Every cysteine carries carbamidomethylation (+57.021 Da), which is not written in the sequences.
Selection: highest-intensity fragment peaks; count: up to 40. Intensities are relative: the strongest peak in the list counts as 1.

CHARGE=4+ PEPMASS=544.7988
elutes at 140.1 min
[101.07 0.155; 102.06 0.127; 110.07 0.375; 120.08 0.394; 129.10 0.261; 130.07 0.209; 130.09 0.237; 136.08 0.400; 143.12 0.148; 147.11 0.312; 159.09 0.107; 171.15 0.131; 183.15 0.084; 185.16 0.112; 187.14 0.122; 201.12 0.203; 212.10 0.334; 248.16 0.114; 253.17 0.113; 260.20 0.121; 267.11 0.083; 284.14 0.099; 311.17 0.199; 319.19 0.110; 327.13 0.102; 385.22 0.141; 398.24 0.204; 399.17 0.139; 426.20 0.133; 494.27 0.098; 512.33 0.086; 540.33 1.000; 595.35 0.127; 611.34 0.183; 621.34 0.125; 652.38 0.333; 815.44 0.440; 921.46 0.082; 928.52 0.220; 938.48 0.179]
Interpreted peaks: 110.07 Imm-H; 129.10 y1-H2O; 130.09 y1-NH3; 136.08 Imm-Y; 147.11 y1; 159.09 Imm-W; 212.10 int NP; 248.16 y2; 253.17 b2-NH3; 284.14 int PW; 311.17 int PNV; 319.19 b6 2+; 327.13 int DPN; 385.22 y3; 399.17 int PWD; 426.20 int DPNV; 512.33 a5; 540.33 b5; 595.35 y5; 611.34 y11-NH3 2+; 652.38 y6; 815.44 y7; 921.46 b8-NH3; 928.52 y8; 938.48 b8
Top hit: IRVGNPWDPNVLYGPLHTK
Assignment confidence: 99%
Modified residues: none | Molecular formula: C101H154N28O26 | Calculated monoisotopic mass: 2175.1589 Da | Neutral mass: 2175.166 Da

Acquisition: Sample source (organism): Homo sapiens. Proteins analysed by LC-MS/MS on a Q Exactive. Precursors were fragmented using HCD.